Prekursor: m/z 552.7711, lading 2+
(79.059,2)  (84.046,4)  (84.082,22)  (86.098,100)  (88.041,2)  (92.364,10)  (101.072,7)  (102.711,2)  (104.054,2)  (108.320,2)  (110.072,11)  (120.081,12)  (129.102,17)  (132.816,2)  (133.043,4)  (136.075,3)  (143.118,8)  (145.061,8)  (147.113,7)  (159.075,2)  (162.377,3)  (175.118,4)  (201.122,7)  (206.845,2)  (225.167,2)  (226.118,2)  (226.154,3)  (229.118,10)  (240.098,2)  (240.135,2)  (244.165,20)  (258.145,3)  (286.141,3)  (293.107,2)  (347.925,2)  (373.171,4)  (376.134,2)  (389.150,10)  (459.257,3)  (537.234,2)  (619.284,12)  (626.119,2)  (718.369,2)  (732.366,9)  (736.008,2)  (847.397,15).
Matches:
  SGIDIC[Carbamidomethyl]SQPK - 0.99
Monoisotopic mass: 1103.5281 Da; Share of listed intensity explained: 77%; Backbone bonds with an ion: 7 of 9; Order not shown by the fragments: S1-G2, S7-Q8
Identified fragments:
147.113 y1
244.165 y2
459.257 y4
619.284 y5
732.366 y6
847.397 y7
145.061 b2
258.145 b3
373.171 b4
129.102 y1-H2O
226.154 y2-H2O
240.135 b3-H2O
201.122 internal-ID-CO
226.118 internal-QP
229.118 internal-ID
286.141 internal-GID
389.150 internal-DIC[Carbamidomethyl]
84.046 immonium Q-NH3
84.082 immonium K-NH3
86.098 immonium L/I
88.041 immonium D
101.072 immonium Q
133.043 immonium C(cam)

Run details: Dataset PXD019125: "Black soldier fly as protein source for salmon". The sample was sourced from Salmo salar. Sample details: material: skin mucus; time: 7 weeks of feeding. Proteolysis: trypsin. The instrument was Q Exactive, and the fragmentation method was HCD.